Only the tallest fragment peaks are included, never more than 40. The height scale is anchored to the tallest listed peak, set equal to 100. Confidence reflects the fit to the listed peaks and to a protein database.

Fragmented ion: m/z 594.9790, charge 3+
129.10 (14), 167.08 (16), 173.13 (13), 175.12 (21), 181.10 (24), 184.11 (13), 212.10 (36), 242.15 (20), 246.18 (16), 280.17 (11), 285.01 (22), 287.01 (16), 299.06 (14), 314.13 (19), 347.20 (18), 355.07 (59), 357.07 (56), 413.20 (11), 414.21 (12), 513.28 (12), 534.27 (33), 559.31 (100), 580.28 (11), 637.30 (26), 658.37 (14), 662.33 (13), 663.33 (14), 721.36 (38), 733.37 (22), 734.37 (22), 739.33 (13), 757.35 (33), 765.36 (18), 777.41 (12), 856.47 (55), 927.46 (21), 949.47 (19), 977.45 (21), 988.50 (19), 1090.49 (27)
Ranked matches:
  EDVRQEVAPTVPSEVK (90%)
PTMs: none | Error: -0.4 ppm | Bond coverage: 5 of 15 | Observed mass: 1781.915 Da
What each peak is: 246.18 [y2] | 559.31 [y5] | 658.37 [y6] | 856.47 [y8] | 757.35 [b6] | 927.46 [b8] | 129.10 [y1-H2O] | 739.33 [b6-H2O] | 314.13 [internal PSE] | 413.20 [internal VPSE] | 414.21 [internal RQE] | 513.28 [internal VRQE]

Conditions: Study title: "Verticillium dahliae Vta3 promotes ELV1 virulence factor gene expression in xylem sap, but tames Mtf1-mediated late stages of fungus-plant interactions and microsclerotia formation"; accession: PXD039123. Sample species: Verticillium dahliae JR2. Sample conditions: strain: JR2; material: mycelium; medium: potato dextrose medium; time: 5 days growth; extract: GFP-Trap pull-down eluate. Proteolytic enzyme: trypsin. Instrument = Q Exactive HF. Where isotope peaks gave a fragment's charge, it was converted to its singly charged m/z.